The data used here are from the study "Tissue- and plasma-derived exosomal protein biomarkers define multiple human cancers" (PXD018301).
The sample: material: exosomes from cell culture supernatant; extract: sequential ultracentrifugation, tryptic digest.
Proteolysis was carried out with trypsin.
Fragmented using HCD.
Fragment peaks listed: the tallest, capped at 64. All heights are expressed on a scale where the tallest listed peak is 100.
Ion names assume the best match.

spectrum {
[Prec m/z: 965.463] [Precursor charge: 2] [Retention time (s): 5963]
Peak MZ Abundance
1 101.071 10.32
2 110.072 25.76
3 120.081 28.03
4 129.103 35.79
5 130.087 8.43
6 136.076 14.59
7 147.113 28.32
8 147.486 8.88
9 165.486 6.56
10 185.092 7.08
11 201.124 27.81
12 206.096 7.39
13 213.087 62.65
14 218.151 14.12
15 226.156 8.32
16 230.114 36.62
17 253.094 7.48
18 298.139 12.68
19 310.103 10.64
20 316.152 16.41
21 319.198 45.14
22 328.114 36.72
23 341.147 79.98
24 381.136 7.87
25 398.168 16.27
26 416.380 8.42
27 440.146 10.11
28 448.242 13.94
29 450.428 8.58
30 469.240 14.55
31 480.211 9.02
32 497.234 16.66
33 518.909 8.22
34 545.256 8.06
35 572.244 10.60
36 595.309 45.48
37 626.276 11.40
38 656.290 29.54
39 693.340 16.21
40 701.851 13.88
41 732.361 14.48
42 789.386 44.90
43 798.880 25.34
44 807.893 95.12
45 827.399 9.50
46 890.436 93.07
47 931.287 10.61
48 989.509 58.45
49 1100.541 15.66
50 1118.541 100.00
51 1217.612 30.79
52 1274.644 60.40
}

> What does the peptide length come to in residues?
18 residues.

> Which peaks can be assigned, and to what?
101.071 Q immonium; 110.072 H immonium; 120.081 F immonium; 129.103 y1-H2O; 130.087 y1-NH3; 147.113 y1; 185.092 int(DP-CO); 201.124 b2; 213.087 int(DP); 218.151 y2; 298.139 b3-H2O; 316.152 b3; 319.198 y3; 328.114 int(DPD); 341.147 int(PDQ); 398.168 int(PDQG); 448.242 y4; 497.234 int(PDQGV); 595.309 y5; 626.276 int(PDQGVE); 656.290 b6; 693.340 y13-NH3 2+; 701.851 y13 2+; 732.361 y6; 789.386 y7; 798.880 y15-H2O 2+; 807.893 y15 2+; 890.436 y8; 989.509 y9; 1100.541 y10-H2O; 1118.541 y10; 1217.612 y11; 1274.644 y12

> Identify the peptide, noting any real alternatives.
LSDPDQGVEVTGHFETAK
P(correct): 0.99

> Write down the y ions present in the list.
y1, y2, y3, y4, y5, y6, y7, y8, y9, y10, y11, y12, y13 and y15.

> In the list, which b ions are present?
b2, b3 and b6.

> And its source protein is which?
Inter-alpha-trypsin inhibitor heavy chain H4 (ITIH4, Q3T052, Bos taurus), residues 746 to 763.

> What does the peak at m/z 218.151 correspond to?
Identity of m/z 218.151: y2 - the last 2 residues (AK), charge 1+.